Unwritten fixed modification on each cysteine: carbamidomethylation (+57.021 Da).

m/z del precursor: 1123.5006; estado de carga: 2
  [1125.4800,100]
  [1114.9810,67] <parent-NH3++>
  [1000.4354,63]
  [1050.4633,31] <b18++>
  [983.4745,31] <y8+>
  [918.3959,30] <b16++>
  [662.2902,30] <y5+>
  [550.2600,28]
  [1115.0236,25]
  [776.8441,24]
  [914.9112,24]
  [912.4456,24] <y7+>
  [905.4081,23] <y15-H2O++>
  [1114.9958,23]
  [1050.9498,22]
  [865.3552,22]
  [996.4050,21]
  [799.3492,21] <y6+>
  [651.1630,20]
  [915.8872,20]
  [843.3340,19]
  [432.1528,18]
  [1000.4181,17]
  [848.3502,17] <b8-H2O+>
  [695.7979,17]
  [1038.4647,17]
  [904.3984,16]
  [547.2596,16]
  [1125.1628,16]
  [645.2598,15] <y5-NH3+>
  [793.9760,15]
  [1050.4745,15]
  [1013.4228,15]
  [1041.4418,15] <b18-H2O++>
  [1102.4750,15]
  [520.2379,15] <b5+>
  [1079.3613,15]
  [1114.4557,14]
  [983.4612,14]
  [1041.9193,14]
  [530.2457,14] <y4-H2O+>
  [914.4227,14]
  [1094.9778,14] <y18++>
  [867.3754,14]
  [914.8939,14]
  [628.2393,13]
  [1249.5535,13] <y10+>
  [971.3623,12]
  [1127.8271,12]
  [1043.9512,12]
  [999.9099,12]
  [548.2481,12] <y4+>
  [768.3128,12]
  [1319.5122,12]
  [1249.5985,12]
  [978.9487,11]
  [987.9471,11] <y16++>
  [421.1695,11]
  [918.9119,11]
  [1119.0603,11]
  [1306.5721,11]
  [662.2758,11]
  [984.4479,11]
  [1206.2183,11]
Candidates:
- GDVFTCSVMHEALHNHYTQ - near certain
Modified residues: only the fixed ones; Theoretical neutral mass: 2244.9681 Da; Mass error: +8.3 ppm; Bonds covered: 11 of 18; Termini: one end was not made by the enzyme; Order not shown by the fragments: D2-V3, F4-T5, C6-M9, H10-E11, Y17-T18

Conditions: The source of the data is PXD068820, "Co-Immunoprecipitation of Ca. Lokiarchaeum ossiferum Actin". The material is from Candidatus Lokiarchaeum ossiferum. The sample: material: formaldehyde-crosslinked cell lysate; treatment: anti-Lokiactin antibody pull-down; extract: immunoprecipitation, on-bead digest. For digestion, trypsin was used. Acquisition instrument: timsTOF HT.